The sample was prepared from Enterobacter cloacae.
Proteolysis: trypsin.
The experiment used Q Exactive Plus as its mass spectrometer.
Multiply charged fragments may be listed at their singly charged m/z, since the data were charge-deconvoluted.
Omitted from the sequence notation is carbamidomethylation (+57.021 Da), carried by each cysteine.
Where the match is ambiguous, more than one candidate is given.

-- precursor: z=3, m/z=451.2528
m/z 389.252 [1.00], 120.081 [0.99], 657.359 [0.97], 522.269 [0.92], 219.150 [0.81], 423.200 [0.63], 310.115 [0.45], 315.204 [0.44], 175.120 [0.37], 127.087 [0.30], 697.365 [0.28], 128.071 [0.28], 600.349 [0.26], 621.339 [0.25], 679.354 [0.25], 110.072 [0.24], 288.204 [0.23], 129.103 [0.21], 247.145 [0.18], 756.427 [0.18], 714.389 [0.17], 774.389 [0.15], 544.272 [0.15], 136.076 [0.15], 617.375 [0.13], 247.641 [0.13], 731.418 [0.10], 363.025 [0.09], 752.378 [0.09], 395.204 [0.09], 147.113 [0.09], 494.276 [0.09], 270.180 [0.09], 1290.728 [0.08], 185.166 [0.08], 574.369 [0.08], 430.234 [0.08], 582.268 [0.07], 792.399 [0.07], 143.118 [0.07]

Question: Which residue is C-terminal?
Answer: R, that is, arginine.

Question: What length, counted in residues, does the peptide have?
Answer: Residue count: 12.

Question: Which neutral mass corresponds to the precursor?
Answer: 1350.737 Da, from (m/z − 1.00728) × 3.

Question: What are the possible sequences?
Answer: DGHLVVNGK(+43.01)TIR - highly likely

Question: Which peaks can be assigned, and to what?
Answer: 175.120 y1 | 288.204 y2 | 389.252 y3 | 617.375 y5 | 731.418 y6 | 310.115 b3 | 423.200 b4 | 522.269 b5 | 621.339 b6 | 792.399 b8 | 600.349 y5-NH3 | 714.389 y6-NH3 | 774.389 b8-H2O | 395.204 a4 | 494.276 a5 | 110.072 immonium H

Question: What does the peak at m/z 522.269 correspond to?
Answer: The peak at m/z 522.269 belongs to b5, i.e. the first 5 residues (DGHLV), charge 1+.

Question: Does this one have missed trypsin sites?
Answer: There are none.